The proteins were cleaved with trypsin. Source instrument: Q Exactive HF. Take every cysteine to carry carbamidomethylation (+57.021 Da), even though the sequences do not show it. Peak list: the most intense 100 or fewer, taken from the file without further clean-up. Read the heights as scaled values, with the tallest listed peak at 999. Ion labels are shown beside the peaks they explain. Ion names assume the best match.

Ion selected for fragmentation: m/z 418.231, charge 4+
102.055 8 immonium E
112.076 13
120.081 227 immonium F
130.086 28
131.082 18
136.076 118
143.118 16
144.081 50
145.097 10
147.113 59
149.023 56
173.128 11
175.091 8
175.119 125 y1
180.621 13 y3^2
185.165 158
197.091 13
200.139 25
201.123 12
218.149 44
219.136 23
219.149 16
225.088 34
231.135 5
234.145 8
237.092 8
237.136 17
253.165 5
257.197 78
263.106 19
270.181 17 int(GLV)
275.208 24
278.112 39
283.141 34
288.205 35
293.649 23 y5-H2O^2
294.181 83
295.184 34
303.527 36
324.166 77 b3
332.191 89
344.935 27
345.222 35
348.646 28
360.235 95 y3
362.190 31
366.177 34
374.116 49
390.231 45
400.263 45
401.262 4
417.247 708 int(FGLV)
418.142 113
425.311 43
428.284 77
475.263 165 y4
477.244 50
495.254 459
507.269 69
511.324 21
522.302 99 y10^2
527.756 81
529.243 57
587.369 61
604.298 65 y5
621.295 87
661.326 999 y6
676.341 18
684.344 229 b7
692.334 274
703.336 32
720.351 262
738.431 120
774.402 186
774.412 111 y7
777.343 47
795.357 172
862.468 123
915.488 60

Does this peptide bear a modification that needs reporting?
None to report.

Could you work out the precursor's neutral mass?
With 1.00728 as the proton mass, (m/z − 1.00728) × 4 = 1668.895 Da.

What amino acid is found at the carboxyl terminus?
Residue: arginine (R).

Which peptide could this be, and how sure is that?
* VSHVGFGLVLGEDGKR, probability 99%

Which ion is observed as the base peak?
For m/z 661.326, the assignment is y6: the last 6 residues (GEDGKR), charge 1+.

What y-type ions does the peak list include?
y1, y3, y4, y5, y6, y7 and y10.